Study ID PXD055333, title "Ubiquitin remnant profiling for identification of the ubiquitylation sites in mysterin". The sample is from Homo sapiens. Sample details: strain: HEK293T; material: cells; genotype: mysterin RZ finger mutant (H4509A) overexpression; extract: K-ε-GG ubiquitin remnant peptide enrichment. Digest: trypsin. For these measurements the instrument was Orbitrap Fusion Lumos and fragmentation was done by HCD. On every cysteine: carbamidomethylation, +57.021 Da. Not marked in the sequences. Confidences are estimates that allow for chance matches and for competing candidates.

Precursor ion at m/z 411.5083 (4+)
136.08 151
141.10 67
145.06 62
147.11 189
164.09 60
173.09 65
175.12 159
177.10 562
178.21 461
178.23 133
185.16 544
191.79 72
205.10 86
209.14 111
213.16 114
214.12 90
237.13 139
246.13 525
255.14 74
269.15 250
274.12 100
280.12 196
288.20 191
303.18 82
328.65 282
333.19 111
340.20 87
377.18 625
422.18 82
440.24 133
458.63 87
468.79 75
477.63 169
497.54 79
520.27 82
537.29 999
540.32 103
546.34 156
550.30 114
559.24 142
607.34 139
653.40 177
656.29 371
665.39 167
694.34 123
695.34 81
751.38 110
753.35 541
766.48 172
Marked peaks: [(175.12, "y1 +R"), (303.18, "y2 +Q"), (440.24, "y3 +H"), (537.29, "y4 +P"), (269.15, "y4^2"), (665.39, "y5 +K"), (333.19, "y5^2"), (546.34, "y9^2"), (477.63, "y11^3 +PK(gg)"), (213.16, "b2 +IV"), (520.27, "y4-NH3"), (185.16, "a2"), (540.32, "internal-PK(gg)SL"), (653.40, "internal-PK(gg)SLL")]
Likeliest peptide: IVPK(gg)SLLLKPHQR - 99%
Modifications: a diglycine remnant of ubiquitin on K4 | Calculated monoisotopic mass: 1642.0042 Da | Precursor mass error: -0.1 ppm | Bond coverage: 7 of 12 | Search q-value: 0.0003 | Measured neutral mass: 1642.004 Da | Order taken from the database: I1-V2, P3-K4, S5-L8
Another precursor seems to contribute: GFCLPPHCSR (3+), giving b2 205.10, y3 422.18, y4 559.24, y5 656.29, y6 753.35